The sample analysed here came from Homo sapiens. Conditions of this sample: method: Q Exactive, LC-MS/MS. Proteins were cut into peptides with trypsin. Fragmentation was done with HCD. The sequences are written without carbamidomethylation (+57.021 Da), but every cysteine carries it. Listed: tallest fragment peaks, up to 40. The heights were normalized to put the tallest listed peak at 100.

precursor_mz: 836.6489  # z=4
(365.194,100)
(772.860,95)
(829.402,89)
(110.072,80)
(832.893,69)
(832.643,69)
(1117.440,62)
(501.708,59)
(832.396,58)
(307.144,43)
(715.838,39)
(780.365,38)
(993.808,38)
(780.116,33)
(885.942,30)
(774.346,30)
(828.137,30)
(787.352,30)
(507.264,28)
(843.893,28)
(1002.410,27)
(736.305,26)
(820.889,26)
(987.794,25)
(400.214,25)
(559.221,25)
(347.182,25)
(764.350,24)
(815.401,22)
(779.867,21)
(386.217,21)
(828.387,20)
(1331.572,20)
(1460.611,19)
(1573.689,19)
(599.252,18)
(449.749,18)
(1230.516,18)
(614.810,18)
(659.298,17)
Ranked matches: {"LNHPVTHVDQSSDNIIIETLN(+0.98)HEHYECK": 0.99}
Molecular formula: C143H219N41O50S | Precursor mass error: +2.7 ppm | Cleavages seen: 18 of 27 | Taxon: Homo sapiens | Neutral mass: 3342.566 Da | Order not shown by the fragments: L1-N2, P4-H7, Q10-S11, S12-D13, H22-E23, Y25-E26, C27-K28
Ions assigned:
| m/z | ion |
|---|---|
| 365.19 | b3+ |
| 772.86 | b14++ |
| 829.40 | b15++ |
| 110.07 | H immonium |
| 832.89 | p-NH3++++ 2nd isotope |
| 832.64 | p-NH3++++ isotope |
| 1117.44 | y8+ |
| 501.71 | y7++ |
| 832.40 | p-NH3++++ |
| 307.14 | y2+ |
| 715.84 | b13++ |
| 780.37 | y26++++ 2nd isotope |
| 993.81 | y25+++ |
| 780.12 | y26++++ isotope |
| 885.94 | b16++ |
| 787.35 | y12++ |
| 507.26 | b9++ |
| 843.89 | y13++ |
| 1002.41 | y7+ |
| 736.31 | y5+ |
| 820.89 | b15-NH3++ |
| 400.21 | b7++ |
| 559.22 | y8++ |
| 347.18 | b3-H2O+ |
| 764.35 | b14-NH3++ |
| 779.87 | y26++++ |
| 1331.57 | y10+ |
| 1460.61 | y11+ |
| 1573.69 | y12+ |
| 599.25 | y4+ |
| 449.75 | b8++ |
| 1230.52 | y9+ |
| 614.81 | b11++ |